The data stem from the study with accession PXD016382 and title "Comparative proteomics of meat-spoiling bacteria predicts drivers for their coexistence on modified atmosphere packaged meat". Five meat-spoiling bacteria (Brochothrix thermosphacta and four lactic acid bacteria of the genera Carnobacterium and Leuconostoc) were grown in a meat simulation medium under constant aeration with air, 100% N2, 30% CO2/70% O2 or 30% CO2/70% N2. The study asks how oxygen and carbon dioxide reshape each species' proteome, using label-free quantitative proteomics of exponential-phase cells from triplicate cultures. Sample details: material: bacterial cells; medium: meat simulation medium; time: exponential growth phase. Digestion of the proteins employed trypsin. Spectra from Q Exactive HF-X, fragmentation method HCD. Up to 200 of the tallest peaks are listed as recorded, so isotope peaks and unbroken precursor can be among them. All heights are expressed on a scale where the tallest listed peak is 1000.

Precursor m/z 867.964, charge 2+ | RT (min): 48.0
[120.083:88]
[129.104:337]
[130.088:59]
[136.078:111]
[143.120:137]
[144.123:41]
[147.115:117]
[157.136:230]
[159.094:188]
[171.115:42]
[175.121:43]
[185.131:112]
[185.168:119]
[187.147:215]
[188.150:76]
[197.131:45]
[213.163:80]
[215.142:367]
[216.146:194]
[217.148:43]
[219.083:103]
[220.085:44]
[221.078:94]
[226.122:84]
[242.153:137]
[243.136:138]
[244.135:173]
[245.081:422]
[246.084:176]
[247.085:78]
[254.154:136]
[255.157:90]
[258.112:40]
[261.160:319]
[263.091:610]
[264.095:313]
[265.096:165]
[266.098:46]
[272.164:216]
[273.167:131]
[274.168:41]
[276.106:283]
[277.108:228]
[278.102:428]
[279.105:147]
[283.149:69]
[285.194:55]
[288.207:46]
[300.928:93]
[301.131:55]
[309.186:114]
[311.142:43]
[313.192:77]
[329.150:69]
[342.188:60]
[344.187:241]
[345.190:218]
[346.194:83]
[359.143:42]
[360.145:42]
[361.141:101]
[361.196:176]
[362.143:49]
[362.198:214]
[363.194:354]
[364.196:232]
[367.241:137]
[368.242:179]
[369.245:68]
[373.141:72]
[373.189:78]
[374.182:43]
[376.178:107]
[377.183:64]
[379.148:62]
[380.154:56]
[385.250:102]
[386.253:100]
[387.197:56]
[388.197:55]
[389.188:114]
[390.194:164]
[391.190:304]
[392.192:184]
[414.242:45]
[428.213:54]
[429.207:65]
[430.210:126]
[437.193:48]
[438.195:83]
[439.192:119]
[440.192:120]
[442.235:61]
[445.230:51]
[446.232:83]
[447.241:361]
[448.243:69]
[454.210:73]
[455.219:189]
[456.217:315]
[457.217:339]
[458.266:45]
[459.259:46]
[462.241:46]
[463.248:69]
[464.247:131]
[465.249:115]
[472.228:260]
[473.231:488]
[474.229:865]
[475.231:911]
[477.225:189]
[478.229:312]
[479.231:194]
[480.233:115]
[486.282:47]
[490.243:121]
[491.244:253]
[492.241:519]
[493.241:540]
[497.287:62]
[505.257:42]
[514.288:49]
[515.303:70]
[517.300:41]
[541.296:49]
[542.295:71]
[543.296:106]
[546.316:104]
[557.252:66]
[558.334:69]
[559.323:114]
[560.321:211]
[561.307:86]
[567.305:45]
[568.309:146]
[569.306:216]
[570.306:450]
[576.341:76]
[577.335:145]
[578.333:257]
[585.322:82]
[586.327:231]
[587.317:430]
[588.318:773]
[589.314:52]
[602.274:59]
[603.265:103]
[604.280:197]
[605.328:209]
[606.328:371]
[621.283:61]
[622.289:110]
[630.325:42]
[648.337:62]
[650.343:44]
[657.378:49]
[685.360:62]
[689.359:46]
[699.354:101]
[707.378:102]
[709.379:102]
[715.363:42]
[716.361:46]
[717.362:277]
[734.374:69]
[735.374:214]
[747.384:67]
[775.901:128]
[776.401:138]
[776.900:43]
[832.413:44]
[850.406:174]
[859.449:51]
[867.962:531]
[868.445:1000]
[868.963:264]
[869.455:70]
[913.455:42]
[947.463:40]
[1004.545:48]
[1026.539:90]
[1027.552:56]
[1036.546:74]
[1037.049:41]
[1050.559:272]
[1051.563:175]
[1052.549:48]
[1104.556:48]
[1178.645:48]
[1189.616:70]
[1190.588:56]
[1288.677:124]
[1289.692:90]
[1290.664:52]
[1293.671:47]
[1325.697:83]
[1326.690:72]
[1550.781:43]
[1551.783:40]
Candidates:
- AIGAEDKPMIYVWNK (confidence 90%)
Calculated mass: 1733.8811 Da; Share of listed intensity explained: 16%; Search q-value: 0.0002; Taxon: Brochothrix thermosphacta; Residues whose order the peaks leave open: A1-I2, P8-M9
Annotation: 147.115 -> y1, 261.160 -> y2, 447.241 -> y3, 546.316 -> y4, 709.379 -> y5, 1050.559 -> y8, 1178.645 -> y9, 1293.671 -> y10, 747.384 -> y12^2, 1550.781 -> y13, 775.901 -> y13^2, 185.131 -> b2, 242.153 -> b3, 313.192 -> b4, 442.235 -> b5, 685.360 -> b7, 913.455 -> b9, 1026.539 -> b10, 1189.616 -> b11, 1288.677 -> b12, 129.104 -> y1-18, 130.088 -> y1-17, 244.135 -> y2-17, 430.210 -> y3-17, 505.257 -> b10-17^2, 157.136 -> a2, 285.194 -> a4, 414.242 -> a5, 859.449 -> precursor-17^2, 867.962 -> precursor^2, 136.078 -> immonium Y, 159.094 -> immonium W, 448.243 -> y3+i, 776.401 -> y13^2+i, 776.900 -> y13^2+2i, 1051.563 -> y8+i, 1289.692 -> b12+i, 1551.783 -> y13+i